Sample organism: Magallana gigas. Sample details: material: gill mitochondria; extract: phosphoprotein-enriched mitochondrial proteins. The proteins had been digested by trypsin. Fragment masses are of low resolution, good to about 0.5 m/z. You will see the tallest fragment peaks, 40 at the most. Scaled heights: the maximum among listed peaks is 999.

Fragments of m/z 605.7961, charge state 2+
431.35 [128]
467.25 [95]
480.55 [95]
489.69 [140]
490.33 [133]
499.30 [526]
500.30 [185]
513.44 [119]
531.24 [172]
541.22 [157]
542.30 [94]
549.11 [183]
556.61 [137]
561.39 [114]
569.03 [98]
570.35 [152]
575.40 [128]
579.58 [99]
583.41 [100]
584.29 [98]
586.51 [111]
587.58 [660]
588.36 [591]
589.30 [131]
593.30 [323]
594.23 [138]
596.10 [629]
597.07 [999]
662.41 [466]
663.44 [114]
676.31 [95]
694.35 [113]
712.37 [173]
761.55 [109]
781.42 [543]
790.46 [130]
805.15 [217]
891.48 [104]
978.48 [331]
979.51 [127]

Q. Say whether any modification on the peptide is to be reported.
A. Modifications to report: none.

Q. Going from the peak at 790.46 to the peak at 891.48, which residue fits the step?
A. It works out to 101.02, which fits threonine (T) (residue mass 101.05).

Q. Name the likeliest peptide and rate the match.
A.
1) TMSTQYPVQR 0.99

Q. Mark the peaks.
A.
499.30,y4
662.41,y5 +Y
790.46,y6 +Q
891.48,y7 +T
978.48,y8 +S
549.11,b5
712.37,b6 +Y
531.24,b5-H2O
694.35,b6-H2O
597.07,precursor-H2O++
500.30,y4 iso1
663.44,y5 iso1
979.51,y8 iso1

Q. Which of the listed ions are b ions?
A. b5 and b6.

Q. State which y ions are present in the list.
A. y4, y5, y6, y7 and y8.

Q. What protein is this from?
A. Actin-binding LIM protein 1 (CGI_10015326, K1R4C2), residues 430 to 439; the same sequence is also encoded elsewhere (other genes: 1).

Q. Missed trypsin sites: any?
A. Missed cleavages: none.